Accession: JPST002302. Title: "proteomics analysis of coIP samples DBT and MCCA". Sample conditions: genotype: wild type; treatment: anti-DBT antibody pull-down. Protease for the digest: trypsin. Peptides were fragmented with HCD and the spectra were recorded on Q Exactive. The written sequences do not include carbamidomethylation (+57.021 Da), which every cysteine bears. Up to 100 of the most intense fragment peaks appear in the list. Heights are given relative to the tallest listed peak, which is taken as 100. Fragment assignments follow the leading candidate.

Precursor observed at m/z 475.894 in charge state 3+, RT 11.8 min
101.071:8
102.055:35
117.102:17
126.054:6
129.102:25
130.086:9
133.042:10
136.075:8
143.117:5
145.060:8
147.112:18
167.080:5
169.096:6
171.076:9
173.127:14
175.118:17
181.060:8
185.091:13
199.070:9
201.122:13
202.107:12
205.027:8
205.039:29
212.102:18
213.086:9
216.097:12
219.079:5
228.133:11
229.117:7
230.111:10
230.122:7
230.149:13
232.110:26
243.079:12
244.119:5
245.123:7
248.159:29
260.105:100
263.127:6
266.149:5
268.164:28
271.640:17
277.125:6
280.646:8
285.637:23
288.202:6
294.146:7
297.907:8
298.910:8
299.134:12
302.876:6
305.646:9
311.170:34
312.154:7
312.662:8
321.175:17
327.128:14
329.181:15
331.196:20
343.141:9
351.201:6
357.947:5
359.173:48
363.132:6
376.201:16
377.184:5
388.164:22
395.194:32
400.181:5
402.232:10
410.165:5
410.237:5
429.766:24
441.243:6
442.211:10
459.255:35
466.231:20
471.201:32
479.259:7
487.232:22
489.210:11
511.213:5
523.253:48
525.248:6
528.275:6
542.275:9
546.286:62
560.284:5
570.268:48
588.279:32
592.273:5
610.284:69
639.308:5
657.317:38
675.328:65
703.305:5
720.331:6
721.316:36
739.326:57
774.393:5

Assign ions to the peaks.
260.105 b2
610.284 y6
675.328 y7-CH4SO
546.286 y6-CH4SO
739.326 y7
523.253 y5
359.173 b3
570.268 b5-H2O
721.316 y7-H2O
102.055 imm(E)
459.255 y5-CH4SO
311.170 int VQT-H2O
395.194 y3
588.279 b5
248.159 y2
232.110 a2
129.102 y1-H2O
388.164 int CVQ
487.232 b4
466.231 y4
331.196 y3-CH4SO
147.112 y1
329.181 int VQT
230.149 y2-H2O
216.097 int SGA
489.210 int CVQT
402.232 y4-CH4SO
133.042 imm(C(cam))
130.086 y1-NH3
305.646 y6 2+
101.071 imm(Q)
525.248 y10-H2O 2+
363.132 int SGAM[Oxidation]
592.273 y6-H2O
774.393 y8-CH4SO
377.184 y3-H2O
560.284 a5

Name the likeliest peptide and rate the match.
VCVQTVESGAM[Oxidation]TK
Chance of being right: 0.99

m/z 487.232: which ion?
The peak at m/z 487.232 is assigned to b4, which represents the first 4 residues (VCVQ), charge 1+.